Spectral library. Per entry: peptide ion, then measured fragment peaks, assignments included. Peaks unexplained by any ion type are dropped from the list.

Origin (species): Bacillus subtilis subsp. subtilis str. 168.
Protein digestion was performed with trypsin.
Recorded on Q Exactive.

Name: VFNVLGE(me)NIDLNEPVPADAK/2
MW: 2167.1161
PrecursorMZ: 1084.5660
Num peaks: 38
120.081 7 F immonium
129.102 6 y1-H2O+
130.086 3 y1-NH3+
147.113 7 y1+
169.098 4 internal PA
186.124 18 internal NV-CO
201.123 3 y2-NH3+
213.160 5 internal VL
214.120 12 internal NV
218.151 14 y2+
219.150 13 a2+
228.135 5 internal NI
247.144 19 b2+
262.118 16 internal FN
284.124 13 internal PAD
327.203 5 internal NVL
333.179 8 y3+
355.160 9 internal PADA
361.187 76 b3+
428.215 3 internal LGE(me)N
432.260 18 a4+
460.255 28 b4+
474.270 8 internal FNVL
483.256 5 y5-H2O+
501.267 100 y5+
573.340 5 b5+
697.389 32 y7+
808.416 5 y8-H2O+
826.445 3 y8+
940.475 12 y9+
1000.548 2 b9+
1053.553 8 y10+
1168.584 23 y11+
1281.651 5 y12+
1395.696 8 y13+
1538.782 4 y14+
1595.800 14 y15+
1708.870 14 y16+
How sure: probable

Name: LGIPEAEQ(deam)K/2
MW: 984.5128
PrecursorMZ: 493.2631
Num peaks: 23
102.055 4 E immonium
129.103 19 y1-H2O+
130.087 9 y1-NH3+
143.118 4 a2+
147.113 16 y1+
171.113 18 b2+
199.108 6 internal PE-CO
201.086 2 internal EA
227.103 13 internal PE
258.143 11 y2-H2O+
276.155 12 y2+
284.198 2 b3+
298.139 10 internal PEA
330.128 2 internal EAE
387.191 3 y3-H2O+
405.201 2 y3+
427.182 15 internal PEAE
476.237 19 y4+
556.226 7 internal PEAEQ(deam)
605.279 7 y5+
684.317 2 y6-H2O+
702.332 100 y6+
872.438 7 y8+
How sure: secure

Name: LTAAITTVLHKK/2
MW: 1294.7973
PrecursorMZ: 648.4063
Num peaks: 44
110.072 26 H immonium
115.087 4 internal AA-CO
129.103 36 y1-H2O+
130.087 11 y1-NH3+
143.082 5 internal AA
145.097 6 internal TA-CO
147.113 18 y1+
157.134 8 internal AI-CO
173.093 12 internal TA
173.129 14 internal TV-CO
185.093 3 internal TT-H2O
185.129 6 internal AI
187.144 48 a2+
197.129 57 b2-H2O+
201.123 9 internal TV
203.103 4 internal TT
215.139 40 b2+
226.119 3 internal TAA-H2O
244.130 27 internal TAA
251.151 5 internal LH
256.166 5 internal AAI
266.162 20 internal HK
268.166 72 b3-H2O+
275.208 18 y2+
286.175 32 b3+
329.219 23 a4+
339.203 9 b4-H2O+
357.214 57 b4+
379.247 4 internal LHK
412.268 37 y3+
413.760 4 y7++
451.265 3 internal TVLH
452.285 4 b5-H2O+
525.352 18 y4+
532.334 4 y10-H2O++
591.865 11 y11++
624.416 9 y5+
725.469 28 y6+
826.517 100 y7+
921.585 2 y8-H2O+
939.600 72 y8+
1010.640 51 y9+
1081.674 79 y10+
1182.726 8 y11+
How sure: secure